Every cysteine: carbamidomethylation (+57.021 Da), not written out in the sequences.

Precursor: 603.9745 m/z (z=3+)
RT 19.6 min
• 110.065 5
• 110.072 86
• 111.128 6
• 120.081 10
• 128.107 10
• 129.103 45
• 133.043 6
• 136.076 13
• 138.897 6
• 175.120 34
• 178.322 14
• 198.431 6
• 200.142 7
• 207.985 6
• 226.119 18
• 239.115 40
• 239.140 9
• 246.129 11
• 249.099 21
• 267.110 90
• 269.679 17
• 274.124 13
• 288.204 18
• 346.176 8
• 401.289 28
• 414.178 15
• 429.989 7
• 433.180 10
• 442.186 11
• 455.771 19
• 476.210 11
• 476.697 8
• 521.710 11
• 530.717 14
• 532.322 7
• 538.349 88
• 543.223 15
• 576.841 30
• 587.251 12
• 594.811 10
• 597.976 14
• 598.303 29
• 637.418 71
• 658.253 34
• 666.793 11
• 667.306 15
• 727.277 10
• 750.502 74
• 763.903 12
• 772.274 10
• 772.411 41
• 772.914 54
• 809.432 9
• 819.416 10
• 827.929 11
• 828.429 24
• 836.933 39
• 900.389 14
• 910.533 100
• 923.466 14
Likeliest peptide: HEFEDNKCLVHILR (confident)
Mods: only the fixed ones; Formula: C79H124N24O23S; Monoisotopic mass: 1808.8992 Da; Precursor mass error: +1.4 ppm; Backbone bonds with an ion: 12 of 13; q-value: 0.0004; Order not shown by the fragments: N6-K7
Marked peaks:
• 110.065 5 (?)
• 110.072 86 (H immonium)
• 111.128 6 (?)
• 120.081 10 (F immonium)
• 128.107 10 (?)
• 129.103 45 (?)
• 133.043 6 (C(cam) immonium)
• 136.076 13 (?)
• 138.897 6 (?)
• 175.120 34 (y1)
• 178.322 14 (?)
• 198.431 6 (?)
• 200.142 7 (?)
• 207.985 6 (?)
• 226.119 18 (?)
• 239.115 40 (a2)
• 239.140 9 (?)
• 246.129 11 (CL-CO internal)
• 249.099 21 (b2-H2O)
• 267.110 90 (b2)
• 269.679 17 (y4++)
• 274.124 13 (CL internal)
• 288.204 18 (y2)
• 346.176 8 (?)
• 401.289 28 (y3)
• 414.178 15 (b3)
• 429.989 7 (?)
• 433.180 10 (?)
• 442.186 11 (b7-NH3++)
• 455.771 19 (y7++)
• 476.210 11 (?)
• 476.697 8 (?)
• 521.710 11 (b8-H2O++)
• 530.717 14 (b8++)
• 532.322 7 (?)
• 538.349 88 (y4)
• 543.223 15 (b4)
• 576.841 30 (y9++)
• 587.251 12 (b9++)
• 594.811 10 (?)
• 597.976 14 (precursor-H2O+++)
• 598.303 29 (precursor-NH3+++)
• 637.418 71 (y5)
• 658.253 34 (b5)
• 666.793 11 (?)
• 667.306 15 (?)
• 727.277 10 (?)
• 750.502 74 (y6)
• 763.903 12 (y12-NH3++)
• 772.274 10 (?)
• 772.411 41 (y12++)
• 772.914 54 (y12++ isotope)
• 809.432 9 (?)
• 819.416 10 (?)
• 827.929 11 (y13-H2O++)
• 828.429 24 (?)
• 836.933 39 (y13++)
• 900.389 14 (b7)
• 910.533 100 (y7)
• 923.466 14 (?)

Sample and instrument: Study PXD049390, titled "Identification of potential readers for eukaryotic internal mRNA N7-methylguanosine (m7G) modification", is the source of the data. The biological material was derived from Homo sapiens. Experimental condition: strain: HepG2; material: cell lysate; extract: biotinylated RNA probe streptavidin pull-down; fraction: gel band 03. Peptides were generated by digestion with trypsin. Instrument | Orbitrap Fusion Lumos.